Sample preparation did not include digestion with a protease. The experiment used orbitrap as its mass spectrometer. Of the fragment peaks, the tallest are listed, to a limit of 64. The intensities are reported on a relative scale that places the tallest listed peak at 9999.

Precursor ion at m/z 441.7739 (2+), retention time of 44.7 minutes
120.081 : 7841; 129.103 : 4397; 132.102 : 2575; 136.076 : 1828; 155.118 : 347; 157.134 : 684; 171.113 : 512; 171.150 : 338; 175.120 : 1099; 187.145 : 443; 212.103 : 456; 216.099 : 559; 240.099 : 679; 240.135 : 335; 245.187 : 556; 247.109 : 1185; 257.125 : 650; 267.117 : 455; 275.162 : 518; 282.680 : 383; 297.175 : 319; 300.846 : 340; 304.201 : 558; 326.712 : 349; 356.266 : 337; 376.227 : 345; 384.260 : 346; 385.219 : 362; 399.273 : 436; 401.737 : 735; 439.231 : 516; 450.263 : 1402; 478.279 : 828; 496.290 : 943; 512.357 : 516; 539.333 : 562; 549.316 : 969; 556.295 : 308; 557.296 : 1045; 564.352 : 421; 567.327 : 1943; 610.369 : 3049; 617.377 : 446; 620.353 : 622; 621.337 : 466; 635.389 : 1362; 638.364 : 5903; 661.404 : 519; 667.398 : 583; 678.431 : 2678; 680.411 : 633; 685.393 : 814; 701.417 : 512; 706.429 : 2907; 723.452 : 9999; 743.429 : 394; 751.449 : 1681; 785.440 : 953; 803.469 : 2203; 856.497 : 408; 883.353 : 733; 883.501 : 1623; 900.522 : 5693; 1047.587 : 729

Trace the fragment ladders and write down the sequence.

Precursor at m/z 441.7739 and 2+, hence neutral mass 881.533 Da.

Beginning at a proton (1.007), read the b ions from the N-terminus:
b? 240.099: +239.092 = a gap, left open
b? 496.290: +256.191 = perhaps K + K
b? 567.327: +71.037 = A
b? 638.364: +71.037 = A
b? 751.449: +113.085 = L/I
Delta mass, final b ion to full peptide (MH+ minus water): 113.08 = L/I

So far the sequence reads [gap 239.092][gap 256.191]AALL, with masses in place of the unread parts. Any L could be I.

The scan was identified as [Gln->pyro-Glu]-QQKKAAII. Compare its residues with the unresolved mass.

[Gln->pyro-Glu]-QQ weighs 239.091, for the gap of 239.092.
KK weighs 256.190, for the gap of 256.191.
Peptide mass: 881.533 Da (calculated).

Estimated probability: 0.99
Interpreted peaks:
723.452  a7
638.364  b6
610.369  a6
132.102  y1
567.327  b5
751.449  b7
549.316  b5-H2O
496.290  b4
478.279  b4-H2O
240.099  b2
620.353  b6-H2O
539.333  a5
245.187  y2
275.162  b5-H2O++
621.337  b6-NH3
212.103  a2
399.273  int(KKAA)
384.260  int(KAAI)
376.227  b7++
240.135  b4-NH3++